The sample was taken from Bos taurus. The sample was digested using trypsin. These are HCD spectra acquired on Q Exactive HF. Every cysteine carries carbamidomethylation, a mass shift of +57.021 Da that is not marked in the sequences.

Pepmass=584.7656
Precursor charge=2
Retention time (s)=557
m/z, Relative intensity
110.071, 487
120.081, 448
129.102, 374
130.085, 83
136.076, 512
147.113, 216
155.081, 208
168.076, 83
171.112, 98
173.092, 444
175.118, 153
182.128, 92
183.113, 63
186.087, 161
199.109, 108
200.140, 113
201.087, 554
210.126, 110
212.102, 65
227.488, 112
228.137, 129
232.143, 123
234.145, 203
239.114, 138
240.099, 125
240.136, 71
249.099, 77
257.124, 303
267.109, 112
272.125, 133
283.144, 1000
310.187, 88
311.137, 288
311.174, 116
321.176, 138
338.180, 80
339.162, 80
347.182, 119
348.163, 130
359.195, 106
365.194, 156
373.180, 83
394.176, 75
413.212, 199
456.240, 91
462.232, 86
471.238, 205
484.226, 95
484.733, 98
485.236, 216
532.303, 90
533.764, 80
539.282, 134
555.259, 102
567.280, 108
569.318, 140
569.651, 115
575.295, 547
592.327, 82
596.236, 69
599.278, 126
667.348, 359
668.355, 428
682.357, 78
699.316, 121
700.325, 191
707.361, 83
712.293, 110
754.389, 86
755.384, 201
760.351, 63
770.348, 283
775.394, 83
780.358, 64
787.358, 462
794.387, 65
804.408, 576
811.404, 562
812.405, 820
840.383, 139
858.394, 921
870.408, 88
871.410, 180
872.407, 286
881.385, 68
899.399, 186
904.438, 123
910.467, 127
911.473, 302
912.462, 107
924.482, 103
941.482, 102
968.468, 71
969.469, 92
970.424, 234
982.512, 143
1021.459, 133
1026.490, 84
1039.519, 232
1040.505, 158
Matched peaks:
ion	m/z
imm H	110.07
imm F	120.08
y1-H2O	129.10
y1-NH3	130.09
imm Y	136.08
y1	147.11
a2	283.14
b2	311.14
y3	413.21
y5	599.28
y6	700.33
y7	787.36
y8-H2O	840.38
y8	858.39
y9	1021.46
Candidates:
* FYASTGEHEK (prob. 0.99)
Modified residues: none
Molecular formula: C52H73N13O18
Theoretical neutral mass: 1167.5197 Da
Cleavages seen: 7 of 9
Protein: Myoferlin (MYOF, F1N3I4)
Position in protein: 1438-1447